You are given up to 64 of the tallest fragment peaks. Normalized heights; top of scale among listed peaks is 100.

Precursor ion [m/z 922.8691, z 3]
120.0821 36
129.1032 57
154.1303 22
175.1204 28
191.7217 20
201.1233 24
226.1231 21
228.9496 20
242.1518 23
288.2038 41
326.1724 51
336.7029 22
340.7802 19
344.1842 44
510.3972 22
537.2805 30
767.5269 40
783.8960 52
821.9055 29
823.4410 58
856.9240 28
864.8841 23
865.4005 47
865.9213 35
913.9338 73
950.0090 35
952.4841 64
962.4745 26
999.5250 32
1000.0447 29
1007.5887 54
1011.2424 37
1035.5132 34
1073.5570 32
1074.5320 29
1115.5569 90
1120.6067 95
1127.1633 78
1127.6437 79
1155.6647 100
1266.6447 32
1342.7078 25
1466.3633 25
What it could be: {"ETLLGPAAPIVILETKPGAVPENLAPR": "low, 60%"}
Precursor neutral mass: 2765.585 Da
Ion assignments:
1155.6647 y23²⁺
1120.6067 y11
1127.1633 y22²⁺
1007.5887 y19²⁺
326.1724 b3-H2O
344.1842 b3
175.1204 y1

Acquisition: Biological source: Acididesulfobacillus acetoxydans. Sample details: strain: DSM 29876; material: cells; medium: anoxic basal medium with glycerol and yeast extract; time: mid-exponential phase; treatment: nitrate as electron acceptor (20 mM nitrate). Proteins were cut into peptides with trypsin. The instrument in this experiment was Orbitrap Exploris 480; ions were fragmented by HCD.